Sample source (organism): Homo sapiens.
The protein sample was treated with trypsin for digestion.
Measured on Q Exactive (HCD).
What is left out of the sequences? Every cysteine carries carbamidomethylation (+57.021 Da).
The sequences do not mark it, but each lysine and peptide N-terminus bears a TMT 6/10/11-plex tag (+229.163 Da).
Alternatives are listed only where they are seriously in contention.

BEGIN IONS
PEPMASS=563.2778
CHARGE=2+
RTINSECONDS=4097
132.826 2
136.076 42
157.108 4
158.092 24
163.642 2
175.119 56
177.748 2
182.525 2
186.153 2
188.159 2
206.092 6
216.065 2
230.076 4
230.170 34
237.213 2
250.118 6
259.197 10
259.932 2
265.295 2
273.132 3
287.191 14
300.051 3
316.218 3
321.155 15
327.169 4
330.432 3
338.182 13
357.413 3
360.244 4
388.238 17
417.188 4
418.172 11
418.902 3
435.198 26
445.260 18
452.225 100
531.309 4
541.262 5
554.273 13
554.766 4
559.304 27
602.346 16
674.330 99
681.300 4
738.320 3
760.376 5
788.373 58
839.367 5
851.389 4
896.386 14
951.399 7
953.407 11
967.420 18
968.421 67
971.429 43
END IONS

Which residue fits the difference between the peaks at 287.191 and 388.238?
The step is 101.047; threonine (T) has residue mass 101.048 and matches it.

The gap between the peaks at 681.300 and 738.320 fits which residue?
Observed 57.020, residue mass 57.021, matched to glycine (G).

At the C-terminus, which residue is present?
R = arginine.

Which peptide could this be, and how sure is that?
1) GTGNDNYR 99%

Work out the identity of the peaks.
y1: 175.12
y2: 338.18
y3: 452.23
y5: 681.30
y6: 738.32
y7: 839.37
b1: 287.19
b2: 388.24
b3: 445.26
b4: 559.30
b5: 674.33
b6: 788.37
y1-H2O: 157.11
y1-NH3: 158.09
y2-NH3: 321.16
y3-NH3: 435.20
a1: 259.20
a2: 360.24
a4: 531.31
a6: 760.38
precursor-H2O++: 554.27
precursor-NH3++: 554.77
ND internal: 230.08
immonium Y: 136.08
whole tag: 230.17

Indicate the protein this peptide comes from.
NEDD8 ultimate buster 1 (NUB1, Q9Y5A7), residues 71 to 78.